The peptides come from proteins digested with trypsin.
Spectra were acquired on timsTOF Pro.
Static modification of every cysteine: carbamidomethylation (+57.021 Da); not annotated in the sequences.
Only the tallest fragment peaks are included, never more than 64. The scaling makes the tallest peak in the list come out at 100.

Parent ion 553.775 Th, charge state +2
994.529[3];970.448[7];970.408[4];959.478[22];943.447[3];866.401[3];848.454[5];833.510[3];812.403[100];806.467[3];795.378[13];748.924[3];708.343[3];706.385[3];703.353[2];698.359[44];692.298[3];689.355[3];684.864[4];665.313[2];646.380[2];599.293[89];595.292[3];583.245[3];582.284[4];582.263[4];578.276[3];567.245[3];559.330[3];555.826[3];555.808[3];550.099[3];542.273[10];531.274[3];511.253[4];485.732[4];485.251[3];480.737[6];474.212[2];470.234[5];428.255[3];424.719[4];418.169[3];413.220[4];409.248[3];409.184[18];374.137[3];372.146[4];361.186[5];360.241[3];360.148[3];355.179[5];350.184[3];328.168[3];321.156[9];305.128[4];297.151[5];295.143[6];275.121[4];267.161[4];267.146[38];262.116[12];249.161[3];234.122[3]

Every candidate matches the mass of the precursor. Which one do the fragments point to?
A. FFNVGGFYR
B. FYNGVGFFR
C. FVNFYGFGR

Answer: A

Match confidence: 99%
Annotated peaks:
ion	m/z
y_3+	485.251
y_4+	542.273
y_5+	599.293
y_6+	698.359
y_7+	812.403
y_8+	959.478
b_2+	295.143
b_3+	409.184
y_2-NH3+	321.156
y_5-NH3+	582.263
y_7-NH3+	795.378
a_2+	267.146
internal-FNV	361.186